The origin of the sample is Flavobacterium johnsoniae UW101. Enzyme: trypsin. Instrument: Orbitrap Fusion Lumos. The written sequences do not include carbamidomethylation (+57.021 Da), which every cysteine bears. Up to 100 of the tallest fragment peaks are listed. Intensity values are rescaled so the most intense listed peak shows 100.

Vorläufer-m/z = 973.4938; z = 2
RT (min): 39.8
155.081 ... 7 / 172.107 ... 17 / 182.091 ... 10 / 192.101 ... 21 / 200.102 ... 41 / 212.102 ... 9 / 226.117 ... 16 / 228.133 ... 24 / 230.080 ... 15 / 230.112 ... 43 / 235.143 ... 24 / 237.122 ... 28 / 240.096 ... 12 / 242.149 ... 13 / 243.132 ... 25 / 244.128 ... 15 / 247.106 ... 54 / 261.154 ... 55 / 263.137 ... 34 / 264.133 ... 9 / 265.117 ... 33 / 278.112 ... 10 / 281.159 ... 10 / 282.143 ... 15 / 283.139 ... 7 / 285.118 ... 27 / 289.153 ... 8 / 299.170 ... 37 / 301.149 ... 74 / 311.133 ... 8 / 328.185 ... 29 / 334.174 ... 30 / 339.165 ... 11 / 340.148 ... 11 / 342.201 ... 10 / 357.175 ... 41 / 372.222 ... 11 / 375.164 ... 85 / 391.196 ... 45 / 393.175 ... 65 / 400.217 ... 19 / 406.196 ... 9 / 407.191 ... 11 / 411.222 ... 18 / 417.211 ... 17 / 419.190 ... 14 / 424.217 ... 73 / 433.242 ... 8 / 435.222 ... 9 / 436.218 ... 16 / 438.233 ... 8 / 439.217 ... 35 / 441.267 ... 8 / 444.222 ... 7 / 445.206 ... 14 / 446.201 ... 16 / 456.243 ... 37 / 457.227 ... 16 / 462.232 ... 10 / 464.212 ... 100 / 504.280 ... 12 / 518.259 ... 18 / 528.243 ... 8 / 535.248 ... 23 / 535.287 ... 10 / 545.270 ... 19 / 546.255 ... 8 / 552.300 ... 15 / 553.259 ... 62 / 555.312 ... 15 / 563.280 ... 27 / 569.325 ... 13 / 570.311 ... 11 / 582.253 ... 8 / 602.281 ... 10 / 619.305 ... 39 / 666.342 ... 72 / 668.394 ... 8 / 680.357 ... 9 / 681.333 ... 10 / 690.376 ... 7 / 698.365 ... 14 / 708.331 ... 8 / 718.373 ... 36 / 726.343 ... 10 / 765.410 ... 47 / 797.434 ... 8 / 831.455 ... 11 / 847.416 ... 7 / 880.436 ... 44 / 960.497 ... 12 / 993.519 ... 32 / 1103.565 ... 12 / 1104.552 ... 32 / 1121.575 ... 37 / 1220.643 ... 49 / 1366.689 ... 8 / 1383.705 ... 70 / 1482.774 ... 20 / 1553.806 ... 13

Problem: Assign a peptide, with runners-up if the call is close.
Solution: YTQAVYVQLDVLEYNK - high, 99%

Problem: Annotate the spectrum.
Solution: 172.107 -> int QA-CO | 200.102 -> int QA | 212.102 -> int TQ-H2O | 228.133 -> int VQ | 230.112 -> int TQ | 235.143 -> int VY-CO | 237.122 -> a2 | 242.149 -> int QL | 243.132 -> int LE | 244.128 -> y2-NH3 | 247.106 -> b2-H2O | 261.154 -> y2 | 263.137 -> int VY | 265.117 -> b2 | 278.112 -> int YN | 283.139 -> int TQA-H2O | 299.170 -> int QAV | 301.149 -> int TQA | 328.185 -> int LDV | 334.174 -> int AVY | 342.201 -> int VLE | 357.175 -> int QLD | 375.164 -> b3-H2O | 391.196 -> int YVQ | 393.175 -> b3 | 400.217 -> int TQAV | 406.196 -> int LEY | 407.191 -> y3-NH3 | 424.217 -> y3 | 433.242 -> int AVYV | 436.218 -> a4 | 441.267 -> int LDVL | 446.201 -> b4-H2O | 456.243 -> int VQLD | 457.227 -> int DVLE | 462.232 -> int QAVY | 464.212 -> b4 | 504.280 -> int YVQL | 535.248 -> y4-H2O | 535.287 -> a5 | 545.270 -> b5-H2O | 546.255 -> b5-NH3 | 553.259 -> y4 | 563.280 -> b5 | 666.342 -> y5 | 708.331 -> b6-H2O | 726.343 -> b6 | 765.410 -> y6 | 880.436 -> y7 | 993.519 -> y8 | 1103.565 -> y9-H2O | 1104.552 -> y9-NH3 | 1121.575 -> y9 | 1220.643 -> y10 | 1366.689 -> y11-NH3 | 1383.705 -> y11 | 1482.774 -> y12 | 1553.806 -> y13

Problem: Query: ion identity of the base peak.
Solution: mz=464.212; ion=b4; description=the first 4 residues (YTQA), charge 1+